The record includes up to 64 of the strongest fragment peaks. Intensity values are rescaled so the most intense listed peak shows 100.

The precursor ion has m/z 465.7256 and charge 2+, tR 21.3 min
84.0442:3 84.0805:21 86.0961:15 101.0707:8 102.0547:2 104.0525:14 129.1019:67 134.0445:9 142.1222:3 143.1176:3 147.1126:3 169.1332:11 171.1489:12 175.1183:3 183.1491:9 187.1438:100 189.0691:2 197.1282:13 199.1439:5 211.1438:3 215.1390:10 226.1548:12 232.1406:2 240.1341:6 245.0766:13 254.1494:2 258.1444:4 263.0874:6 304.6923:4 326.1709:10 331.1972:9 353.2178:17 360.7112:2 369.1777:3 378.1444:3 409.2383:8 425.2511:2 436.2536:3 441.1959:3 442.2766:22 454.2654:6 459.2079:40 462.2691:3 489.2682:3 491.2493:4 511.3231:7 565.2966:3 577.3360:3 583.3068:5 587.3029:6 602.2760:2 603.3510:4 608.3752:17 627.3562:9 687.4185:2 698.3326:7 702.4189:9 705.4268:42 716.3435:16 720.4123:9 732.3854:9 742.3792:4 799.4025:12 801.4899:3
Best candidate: MGDGQPIGR, very likely, 85%
PTMs: none
Bond coverage: 6 of 8
Observed mass: 929.437 Da
Peptide ends: one end was not made by the enzyme
Residues whose order the peaks leave open: G4-Q5, P6-I7
Assignments:
mz,ion
84.0442,imm(Q-17)
86.0961,imm(L/I)
101.0707,imm(Q)
104.0525,imm(M)
175.1183,y1
189.0691,b2
232.1406,y2
425.2511,y4-17
442.2766,y4
627.3562,y6
742.3792,y7
799.4025,y8

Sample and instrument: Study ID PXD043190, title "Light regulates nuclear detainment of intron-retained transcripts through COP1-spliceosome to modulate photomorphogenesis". Sample from Arabidopsis thaliana. The proteins had been digested by trypsin. The fragmentation method was HCD, and the measurements were made on Orbitrap Fusion.